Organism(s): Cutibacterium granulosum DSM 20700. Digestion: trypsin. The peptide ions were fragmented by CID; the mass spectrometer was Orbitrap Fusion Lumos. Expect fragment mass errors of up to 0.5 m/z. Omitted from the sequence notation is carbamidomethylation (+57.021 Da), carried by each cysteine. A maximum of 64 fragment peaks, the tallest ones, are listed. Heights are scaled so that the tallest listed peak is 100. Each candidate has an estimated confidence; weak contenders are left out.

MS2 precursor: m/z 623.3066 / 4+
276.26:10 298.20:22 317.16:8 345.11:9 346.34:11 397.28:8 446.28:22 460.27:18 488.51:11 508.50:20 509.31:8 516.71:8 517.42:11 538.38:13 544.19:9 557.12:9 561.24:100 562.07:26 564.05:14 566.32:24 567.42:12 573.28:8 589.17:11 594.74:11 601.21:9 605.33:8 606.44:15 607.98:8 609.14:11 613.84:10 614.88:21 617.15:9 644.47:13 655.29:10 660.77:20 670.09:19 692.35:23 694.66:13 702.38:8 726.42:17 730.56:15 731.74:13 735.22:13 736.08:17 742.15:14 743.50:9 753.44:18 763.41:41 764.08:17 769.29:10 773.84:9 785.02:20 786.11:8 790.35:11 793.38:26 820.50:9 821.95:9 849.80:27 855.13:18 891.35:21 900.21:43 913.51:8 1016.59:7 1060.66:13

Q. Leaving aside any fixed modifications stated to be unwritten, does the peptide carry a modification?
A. No modification to report.

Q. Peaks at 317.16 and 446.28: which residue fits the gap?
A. Observed difference: 129.12. Matching residue: glutamate (E). Residue mass: 129.04.

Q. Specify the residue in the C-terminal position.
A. R = arginine.

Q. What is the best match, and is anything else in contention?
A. AILSEYNHPLVTMVETMDEAAR, 99%

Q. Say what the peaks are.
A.
y3: 317.16
y4: 446.28
y5: 561.24
y6: 692.35
y7: 793.38
y7 2+: 397.28
b3: 298.20
b12 2+: 670.09
b14 2+: 785.02
b16 2+: 900.21
a7 or y20-H2O 3+: 763.41
y5 isotope: 562.07

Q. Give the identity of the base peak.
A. The ion observed at m/z 561.24 is y5. It represents the last 5 residues (DEAAR), charge 1+.

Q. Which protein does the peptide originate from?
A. Succinate--CoA ligase [ADP-forming] subunit beta (sucC, U1FB21), residues 360 to 381.